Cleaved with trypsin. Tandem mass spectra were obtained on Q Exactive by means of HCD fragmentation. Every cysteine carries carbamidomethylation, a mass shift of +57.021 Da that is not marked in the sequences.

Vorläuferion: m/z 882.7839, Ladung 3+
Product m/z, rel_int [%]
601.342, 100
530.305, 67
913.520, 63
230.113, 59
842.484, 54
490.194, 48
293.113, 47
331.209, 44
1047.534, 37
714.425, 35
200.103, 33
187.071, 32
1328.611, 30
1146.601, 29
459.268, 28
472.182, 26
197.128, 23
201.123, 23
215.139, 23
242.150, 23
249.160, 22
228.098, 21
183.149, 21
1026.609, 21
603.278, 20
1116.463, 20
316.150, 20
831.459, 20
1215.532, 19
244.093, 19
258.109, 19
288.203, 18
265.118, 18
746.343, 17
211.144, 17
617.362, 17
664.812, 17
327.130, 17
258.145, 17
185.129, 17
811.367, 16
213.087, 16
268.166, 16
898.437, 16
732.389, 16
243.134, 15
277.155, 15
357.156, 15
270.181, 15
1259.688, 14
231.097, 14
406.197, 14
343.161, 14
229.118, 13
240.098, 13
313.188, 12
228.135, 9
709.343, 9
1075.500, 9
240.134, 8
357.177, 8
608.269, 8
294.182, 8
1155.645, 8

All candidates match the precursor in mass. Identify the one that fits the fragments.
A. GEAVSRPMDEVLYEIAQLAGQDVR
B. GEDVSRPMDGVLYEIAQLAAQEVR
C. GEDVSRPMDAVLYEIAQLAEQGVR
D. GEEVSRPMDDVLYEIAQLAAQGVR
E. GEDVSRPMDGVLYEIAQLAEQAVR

D

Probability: 0.99
Matched peaks: 331.209 y3; 459.268 y4; 530.305 y5; 601.342 y6; 714.425 y7; 842.484 y8; 913.520 y9; 1026.609 y10; 1155.645 y11; 187.071 b2; 1116.463 b10; 1215.532 b11; 608.269 b11^2+; 1328.611 b12; 664.812 b12^2+; 746.343 b13^2+; 313.188 internal IAQ; 316.150 internal EVS; 406.197 internal LYE